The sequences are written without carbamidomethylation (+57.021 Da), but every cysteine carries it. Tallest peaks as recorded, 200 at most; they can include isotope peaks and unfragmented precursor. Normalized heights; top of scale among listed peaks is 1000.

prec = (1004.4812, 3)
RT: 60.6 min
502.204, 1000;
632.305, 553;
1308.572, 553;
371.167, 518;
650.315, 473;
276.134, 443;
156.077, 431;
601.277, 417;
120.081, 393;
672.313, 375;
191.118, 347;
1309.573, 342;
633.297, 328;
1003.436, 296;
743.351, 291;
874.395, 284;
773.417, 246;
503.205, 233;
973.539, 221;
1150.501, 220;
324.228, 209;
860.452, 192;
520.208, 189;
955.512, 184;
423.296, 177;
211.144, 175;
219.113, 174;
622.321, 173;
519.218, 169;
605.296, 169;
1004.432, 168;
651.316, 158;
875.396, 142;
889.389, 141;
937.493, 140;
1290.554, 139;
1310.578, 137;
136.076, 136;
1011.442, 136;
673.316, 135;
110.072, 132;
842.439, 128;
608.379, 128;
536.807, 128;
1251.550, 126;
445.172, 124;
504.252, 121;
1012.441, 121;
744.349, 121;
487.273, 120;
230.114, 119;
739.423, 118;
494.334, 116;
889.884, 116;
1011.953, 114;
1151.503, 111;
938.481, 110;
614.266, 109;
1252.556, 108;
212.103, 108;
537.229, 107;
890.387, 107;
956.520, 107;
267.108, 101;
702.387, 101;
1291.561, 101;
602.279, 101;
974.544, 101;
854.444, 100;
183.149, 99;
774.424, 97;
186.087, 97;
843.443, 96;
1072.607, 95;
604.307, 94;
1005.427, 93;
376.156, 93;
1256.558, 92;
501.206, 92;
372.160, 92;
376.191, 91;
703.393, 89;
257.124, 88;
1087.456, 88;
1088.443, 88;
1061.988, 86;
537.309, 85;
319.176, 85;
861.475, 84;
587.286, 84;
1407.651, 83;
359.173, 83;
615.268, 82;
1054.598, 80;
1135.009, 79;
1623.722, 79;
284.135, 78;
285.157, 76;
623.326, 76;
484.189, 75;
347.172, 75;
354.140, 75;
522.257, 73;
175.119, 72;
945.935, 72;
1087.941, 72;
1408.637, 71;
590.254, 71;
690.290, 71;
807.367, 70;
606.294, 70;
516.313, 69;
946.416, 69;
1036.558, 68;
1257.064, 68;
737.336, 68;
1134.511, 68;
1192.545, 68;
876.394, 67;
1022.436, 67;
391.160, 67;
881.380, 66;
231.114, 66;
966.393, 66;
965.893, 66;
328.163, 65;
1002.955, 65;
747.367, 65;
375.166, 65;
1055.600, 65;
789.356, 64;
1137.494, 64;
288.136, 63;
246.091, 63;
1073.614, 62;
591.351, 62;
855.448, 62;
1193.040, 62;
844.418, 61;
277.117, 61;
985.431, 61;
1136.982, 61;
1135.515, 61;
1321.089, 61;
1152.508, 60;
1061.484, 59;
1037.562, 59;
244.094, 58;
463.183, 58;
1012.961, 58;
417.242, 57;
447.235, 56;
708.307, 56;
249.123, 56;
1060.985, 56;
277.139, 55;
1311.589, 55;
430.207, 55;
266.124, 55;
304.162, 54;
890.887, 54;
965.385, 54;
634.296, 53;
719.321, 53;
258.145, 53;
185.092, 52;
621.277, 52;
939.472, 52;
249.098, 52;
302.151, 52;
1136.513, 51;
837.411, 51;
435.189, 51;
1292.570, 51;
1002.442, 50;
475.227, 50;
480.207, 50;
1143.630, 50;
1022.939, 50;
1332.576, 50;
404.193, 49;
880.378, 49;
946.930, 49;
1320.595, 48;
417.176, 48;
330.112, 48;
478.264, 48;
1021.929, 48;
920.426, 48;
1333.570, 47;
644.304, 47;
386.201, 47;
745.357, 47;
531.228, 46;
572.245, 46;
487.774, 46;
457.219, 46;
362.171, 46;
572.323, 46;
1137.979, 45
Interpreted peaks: y1 156.077, y2 284.135, y3 371.167, y3++ 186.087, y4 502.204, y5 601.277, y6 672.313, y7 743.351, y8 874.395, y10 1150.501, y11 1251.550, y12 1308.572, y13 1407.651, y15 1623.722, b2 230.114, b4 480.207, b5 537.229, b6 650.315, b7 747.367, b8 860.452, b9 973.539, b10 1072.607, y2-H2O 266.124, y2-NH3 267.108, y3-NH3 354.140, y9-H2O 985.431, y12-H2O 1290.554, y19-NH3++ 1011.442, b2-H2O 212.103, b3-H2O 375.166, b4-NH3 463.183, b5-H2O 519.218, b5-NH3 520.208, b6-H2O 632.305, b8-H2O 842.439, b10-H2O 1054.598, a6 622.321, int IP-CO 183.149, int IP 211.144, int VM 231.114, int NM 246.091, int TF 249.123, int SGI 258.145, int FE 277.117, int VAN 285.157, int AVM 302.151, int IPI 324.228, int PIIV 423.296, int GTFE 435.189, int PIIVA 494.334, int PIIVAN 608.379, imm(H) 110.072, imm(F) 120.081, imm(Y) 136.076, y4 iso1 503.205, y5 iso1 602.279, a6 iso1 623.326, b6 iso1 651.316, y6 iso1 673.316, y7 iso1 744.349, y7 iso2 745.357, b8-H2O iso1 843.443, y8 iso1 875.396, y8 iso2 876.394, b9 iso1 974.544, b10-H2O iso1 1055.600, b10 iso1 1073.614, y10 iso1 1151.503, y10 iso2 1152.508, y11 iso1 1252.556, y12-H2O iso1 1291.561, y12-H2O iso2 1292.570, y12 iso1 1309.573, y12 iso2 1310.578, y12 iso3 1311.589
Potential peptides:
  QTYSGIPIIVANMDTVGTFEMAAVMSQH (confidence 99%)
Molecular formula: C131H207N33O42S3 | Theoretical neutral mass: 3010.4239 Da | Bonds covered: 21 of 27 | Protein's organism: Homo sapiens | Measured neutral mass: 3010.422 Da | Order not fixed by the main ion series: Q1-T2, Y3-S4, A11-M13, D14-T15, F19-E20

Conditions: Sample organism: Homo sapiens. Method used for fragmentation: HCD.